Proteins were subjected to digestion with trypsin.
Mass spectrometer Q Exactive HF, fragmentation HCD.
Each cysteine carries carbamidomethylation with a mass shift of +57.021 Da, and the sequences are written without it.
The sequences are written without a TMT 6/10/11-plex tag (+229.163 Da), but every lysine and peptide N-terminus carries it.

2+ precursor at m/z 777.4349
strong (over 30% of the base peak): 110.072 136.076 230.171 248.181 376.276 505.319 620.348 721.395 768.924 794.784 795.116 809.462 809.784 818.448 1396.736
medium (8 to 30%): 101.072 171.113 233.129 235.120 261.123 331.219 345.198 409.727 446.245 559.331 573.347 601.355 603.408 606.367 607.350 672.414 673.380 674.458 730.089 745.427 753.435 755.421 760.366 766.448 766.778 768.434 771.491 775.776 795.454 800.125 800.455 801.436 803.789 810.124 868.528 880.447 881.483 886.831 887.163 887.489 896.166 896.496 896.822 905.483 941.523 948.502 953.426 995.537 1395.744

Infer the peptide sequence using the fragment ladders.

Since the precursor at m/z 777.4349 has charge 2+, its neutral mass is 1552.855 Da.

The y ions, taken from the C-terminus, build up from water plus a proton (19.018):
y1 376.276: +357.258 = K(+229.16)
y2 505.319: +129.043 = E
y3 606.367: +101.048 = T
y4 753.435: +147.068 = F
y6 995.537: +242.102 = a gap that may be N + Q (this step gives no order)
What remains between the final y ion and the whole peptide (MH+)? 558.33 = residues not identified by this step

b-ion series, N-terminus onward, starting at 1.007 (a proton):
b1 345.198: +344.191 = D with the terminal +229.16
b2 446.245: +101.047 = T
b3 559.331: +113.086 = L/I
b5 801.436: +242.105 = a gap that may be N + Q (this step gives no order)
b6 948.502: +147.066 = F
Mass difference, last b ion to MH+ minus H2O: 587.35 = residues not identified by this step

From these steps alone: DTL<242.105>FTEK. Each L may be isoleucine.

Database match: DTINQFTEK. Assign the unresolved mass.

- NQ: calculated 242.102, observed 242.105
Total: 1552.850 Da calculated, 1552.855 Da from the precursor.

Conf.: 99%
Fragment matches: cleaved tag at 230.17 | y1 at 376.28 | y2 at 505.32 | parent-NH3^2 at 768.92 | b1 at 345.20 | parent-H2O^2 at 768.43 | b2 at 446.25 | b5 at 801.44 | y3 at 606.37 | b3 at 559.33 | y6 at 995.54 | y4 at 753.44 | imm(Q) at 101.07 | b6 at 948.50